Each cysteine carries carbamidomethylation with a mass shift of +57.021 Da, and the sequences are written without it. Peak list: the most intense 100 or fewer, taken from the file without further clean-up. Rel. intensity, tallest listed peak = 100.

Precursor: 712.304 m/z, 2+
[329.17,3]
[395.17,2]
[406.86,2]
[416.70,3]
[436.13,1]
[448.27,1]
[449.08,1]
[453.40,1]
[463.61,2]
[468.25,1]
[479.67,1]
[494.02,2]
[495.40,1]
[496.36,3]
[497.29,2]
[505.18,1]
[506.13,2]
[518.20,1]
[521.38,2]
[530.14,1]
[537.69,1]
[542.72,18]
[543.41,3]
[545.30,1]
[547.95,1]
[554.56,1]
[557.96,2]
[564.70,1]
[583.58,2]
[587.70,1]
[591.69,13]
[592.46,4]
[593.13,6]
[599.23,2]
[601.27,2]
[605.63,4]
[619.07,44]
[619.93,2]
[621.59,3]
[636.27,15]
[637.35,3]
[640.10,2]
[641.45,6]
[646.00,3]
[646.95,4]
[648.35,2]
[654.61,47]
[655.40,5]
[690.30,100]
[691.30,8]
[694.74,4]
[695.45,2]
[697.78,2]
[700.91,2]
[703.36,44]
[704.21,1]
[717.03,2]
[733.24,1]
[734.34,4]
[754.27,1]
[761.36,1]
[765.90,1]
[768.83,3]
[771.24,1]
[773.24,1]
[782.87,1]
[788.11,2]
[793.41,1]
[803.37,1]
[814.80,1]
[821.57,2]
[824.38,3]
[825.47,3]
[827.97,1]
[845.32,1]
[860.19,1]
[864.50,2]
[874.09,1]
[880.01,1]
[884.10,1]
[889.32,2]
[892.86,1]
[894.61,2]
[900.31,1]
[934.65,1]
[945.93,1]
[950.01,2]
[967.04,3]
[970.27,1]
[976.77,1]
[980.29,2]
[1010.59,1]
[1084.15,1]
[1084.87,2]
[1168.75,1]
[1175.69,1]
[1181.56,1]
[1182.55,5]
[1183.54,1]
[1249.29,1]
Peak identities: y3 +PGR = 329.17, y4 +S[+79.9663] = 496.36, y6 +PP = 690.30, y10 = 1182.55, y10(2+) = 591.69, b6 = 734.34, y10-98(2+) = 542.72, b6-98 = 636.27, parent-18(2+) = 703.36, b6-98 isotope = 637.35, y6 isotope = 691.30, y10 isotope = 1183.54
ID: QLPDS[+79.9663]LPPS[+79.9663]PGR (very high, 99%)
Modified residues: phosphorylation on S5 and phosphorylation on S9 | Theoretical neutral mass: 1422.5946 Da | Matched intensity: 47% | Bonds covered: 4 of 11 | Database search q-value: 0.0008 | Stretches of unproven order: Q1-L2, P3-L6, P10-R12

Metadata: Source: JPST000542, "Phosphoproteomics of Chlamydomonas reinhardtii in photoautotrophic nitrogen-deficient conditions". The sample: organism: Chlamydomonas reinhardtii; material: cells; genotype: tar1-1 mutant; medium: photoautotrophic, nitrogen-deficient, air with 5% CO2. Peptides were generated by digestion with trypsin. Tandem mass spectra were obtained on LTQ Orbitrap. Fragments were measured at unit resolution, so match them within 0.5 m/z.